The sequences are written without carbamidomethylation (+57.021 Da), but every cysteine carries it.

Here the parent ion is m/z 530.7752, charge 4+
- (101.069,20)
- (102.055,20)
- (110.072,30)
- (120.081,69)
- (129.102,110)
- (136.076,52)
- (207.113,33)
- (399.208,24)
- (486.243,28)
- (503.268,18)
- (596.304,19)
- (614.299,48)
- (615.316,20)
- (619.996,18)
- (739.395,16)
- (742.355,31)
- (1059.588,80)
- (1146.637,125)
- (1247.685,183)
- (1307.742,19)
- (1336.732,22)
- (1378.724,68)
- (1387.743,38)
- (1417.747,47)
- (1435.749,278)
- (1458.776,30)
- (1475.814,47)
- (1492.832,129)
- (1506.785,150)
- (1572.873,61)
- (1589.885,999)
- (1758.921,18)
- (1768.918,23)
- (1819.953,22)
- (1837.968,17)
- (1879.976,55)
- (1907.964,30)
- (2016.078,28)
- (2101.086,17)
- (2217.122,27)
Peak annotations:
1146.637 y10
1247.685 y11
1378.724 y12
1435.749 y13
1506.785 y14
399.208 b4
486.243 b5
614.299 b6
742.355 b8
1417.747 y13-H2O
136.076 immonium Y
Best candidate: NRGASQAGMTGYGRPRQIIS (probable, 90%)
Modified residues: none
Mass error: +0.6 ppm
Backbone bonds with an ion: 7 of 19
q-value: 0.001
Source protein: Transgelin (Tagln, P37804)
Protein's organism: Mus musculus
Observed mass: 2119.072 Da
Residues the ladder does not order: N1-A4, G11-S20

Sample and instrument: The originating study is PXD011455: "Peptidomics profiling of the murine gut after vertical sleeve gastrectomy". The sample was obtained from Mus musculus. Sample details: extract: 80% acetonitrile supernatant, HLB solid phase extraction, reduced and alkylated peptides. Data were acquired on peptides that had not been treated with a protease. The instrument in this experiment was Q Exactive.